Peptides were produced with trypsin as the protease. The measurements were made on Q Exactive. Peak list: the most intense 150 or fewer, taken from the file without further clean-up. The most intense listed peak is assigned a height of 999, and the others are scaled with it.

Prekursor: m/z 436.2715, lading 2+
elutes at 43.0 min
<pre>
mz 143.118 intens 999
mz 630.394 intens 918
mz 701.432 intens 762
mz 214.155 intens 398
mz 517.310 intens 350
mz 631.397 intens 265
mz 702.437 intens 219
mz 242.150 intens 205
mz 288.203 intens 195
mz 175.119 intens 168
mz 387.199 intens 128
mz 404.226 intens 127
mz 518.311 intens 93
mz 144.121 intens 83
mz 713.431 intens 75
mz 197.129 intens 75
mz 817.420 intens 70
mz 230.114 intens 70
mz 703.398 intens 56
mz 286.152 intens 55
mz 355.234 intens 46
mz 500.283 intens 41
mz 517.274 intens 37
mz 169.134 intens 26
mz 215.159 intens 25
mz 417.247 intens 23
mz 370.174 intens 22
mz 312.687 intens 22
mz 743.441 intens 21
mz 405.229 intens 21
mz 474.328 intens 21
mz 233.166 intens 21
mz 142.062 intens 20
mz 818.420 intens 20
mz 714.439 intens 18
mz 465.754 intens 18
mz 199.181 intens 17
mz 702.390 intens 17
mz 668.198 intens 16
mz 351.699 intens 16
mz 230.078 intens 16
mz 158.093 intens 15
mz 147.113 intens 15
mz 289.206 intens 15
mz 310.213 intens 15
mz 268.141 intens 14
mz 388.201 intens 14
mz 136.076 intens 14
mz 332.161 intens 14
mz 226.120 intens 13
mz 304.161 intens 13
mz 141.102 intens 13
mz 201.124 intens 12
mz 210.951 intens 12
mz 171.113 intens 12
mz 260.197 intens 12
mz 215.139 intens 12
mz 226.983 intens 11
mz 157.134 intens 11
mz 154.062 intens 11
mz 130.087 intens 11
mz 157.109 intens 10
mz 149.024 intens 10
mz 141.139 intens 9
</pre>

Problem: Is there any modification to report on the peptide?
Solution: Yes, namely carbamidomethylation on the N-terminus.

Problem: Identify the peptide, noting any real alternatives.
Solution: (cam)-IAIITQR, probability 90%

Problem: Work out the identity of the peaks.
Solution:
a1: 143.118
a1 13C: 144.121
y1-H2O: 157.109
y1-NH3: 158.093
b1: 171.113
y1: 175.119
internal IT-H2O: 197.129
a2: 214.155
internal IT: 215.139
a2 13C: 215.159
internal TQ: 230.114
b2: 242.150
y2-NH3: 286.152
b3: 355.234
y3-NH3: 387.199
y3-NH3 13C: 388.201
y3: 404.226
y3 13C: 405.229
y4-NH3: 500.283
y4: 517.310
y4 13C: 518.311
y5: 630.394
y5 13C: 631.397
y6: 701.432
y6 13C: 702.437